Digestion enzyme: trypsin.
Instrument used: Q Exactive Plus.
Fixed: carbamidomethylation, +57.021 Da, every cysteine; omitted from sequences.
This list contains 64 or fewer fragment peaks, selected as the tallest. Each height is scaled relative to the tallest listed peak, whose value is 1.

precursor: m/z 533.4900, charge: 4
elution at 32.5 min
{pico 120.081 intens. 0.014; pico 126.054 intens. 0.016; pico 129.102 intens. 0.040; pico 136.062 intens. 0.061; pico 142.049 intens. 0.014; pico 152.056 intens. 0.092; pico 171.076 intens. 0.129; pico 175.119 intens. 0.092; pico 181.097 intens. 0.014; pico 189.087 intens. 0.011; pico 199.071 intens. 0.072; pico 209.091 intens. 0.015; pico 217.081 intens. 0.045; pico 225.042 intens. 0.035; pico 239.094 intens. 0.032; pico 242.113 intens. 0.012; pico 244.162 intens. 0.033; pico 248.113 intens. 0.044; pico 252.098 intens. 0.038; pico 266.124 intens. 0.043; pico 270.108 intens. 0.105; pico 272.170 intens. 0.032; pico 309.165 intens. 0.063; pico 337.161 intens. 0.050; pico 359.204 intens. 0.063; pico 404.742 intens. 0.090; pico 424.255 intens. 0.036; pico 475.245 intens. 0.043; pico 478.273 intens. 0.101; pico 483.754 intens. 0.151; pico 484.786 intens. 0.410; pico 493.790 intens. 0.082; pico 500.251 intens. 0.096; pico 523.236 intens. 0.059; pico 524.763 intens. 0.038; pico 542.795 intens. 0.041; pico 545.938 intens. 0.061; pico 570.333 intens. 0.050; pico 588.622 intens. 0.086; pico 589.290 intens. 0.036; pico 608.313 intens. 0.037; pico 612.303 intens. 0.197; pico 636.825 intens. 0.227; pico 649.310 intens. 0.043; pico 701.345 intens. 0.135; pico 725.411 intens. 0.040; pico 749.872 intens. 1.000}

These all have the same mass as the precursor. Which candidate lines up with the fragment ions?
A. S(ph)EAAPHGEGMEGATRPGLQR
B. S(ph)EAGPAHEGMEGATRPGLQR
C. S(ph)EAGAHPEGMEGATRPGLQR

C, namely S(ph)EAGAHPEGMEGATRPGLQR.

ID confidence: high, 99%
Peak annotations: y1 at 175.119, y5 at 570.333, y9 2+ at 478.273, y10 2+ at 542.795, y11 2+ at 608.313, y12 2+ at 636.825, y13 2+ at 701.345, y14 2+ at 749.872, y14 3+ at 500.251, y15 3+ at 545.938, y17 3+ at 588.622, y18 3+ at 612.303, b2-H3PO4 at 199.071, b3-H3PO4 at 270.108, int(GAH) at 266.124, int(AGAH) at 337.161